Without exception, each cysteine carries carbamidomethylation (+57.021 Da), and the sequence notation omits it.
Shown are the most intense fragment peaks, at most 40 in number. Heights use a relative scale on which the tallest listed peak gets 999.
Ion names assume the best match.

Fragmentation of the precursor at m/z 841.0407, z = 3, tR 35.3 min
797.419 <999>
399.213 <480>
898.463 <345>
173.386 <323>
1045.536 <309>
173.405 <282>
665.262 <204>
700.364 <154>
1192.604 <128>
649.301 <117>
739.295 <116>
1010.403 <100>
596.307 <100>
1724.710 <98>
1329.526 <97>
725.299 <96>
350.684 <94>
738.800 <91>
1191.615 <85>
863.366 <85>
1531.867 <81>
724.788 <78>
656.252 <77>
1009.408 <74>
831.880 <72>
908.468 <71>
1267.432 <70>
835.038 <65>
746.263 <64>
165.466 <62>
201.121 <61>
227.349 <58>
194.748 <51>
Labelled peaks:
350.684 → y6++
399.213 → y7++
649.301 → b5
656.252 → b10-H2O++
665.262 → b10++
700.364 → y6
738.800 → b11++
739.295 → b11++ M+1
797.419 → y7
835.038 → prec-H2O+++
898.463 → y8
1045.536 → y9
1192.604 → y10
1329.526 → b10
1724.710 → b13
Leading candidate: TREFDQM[+15.9949]EM[+15.9949]EFFTPPELADR
ID confidence: 90%
Mods: oxidation on M7 and oxidation on M9; Elemental formula: C109H161N27O38S2; Monoisotopic mass: 2520.0937 Da; Matched intensity: 65%; Source protein: Glycine--tRNA ligase (glyQS, A0A0D8FUN0); Location: 189-208; Species: Ferrimicrobium acidiphilum; Residues the ladder does not order: T1-D5, Q6-E10, P15-R20

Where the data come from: Organism: Ferrimicrobium acidiphilum DSM 19497. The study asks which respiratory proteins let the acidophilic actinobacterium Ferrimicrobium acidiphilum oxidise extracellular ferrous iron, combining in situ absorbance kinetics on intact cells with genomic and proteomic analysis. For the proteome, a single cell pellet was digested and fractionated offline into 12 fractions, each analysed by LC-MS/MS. Conditions of this sample: run type: fraction series; strain: DSM 19497; material: cells; fraction: basic reverse phase fraction 06. Proteolysis: trypsin. MS/MS on Orbitrap Fusion, fragmentation by HCD.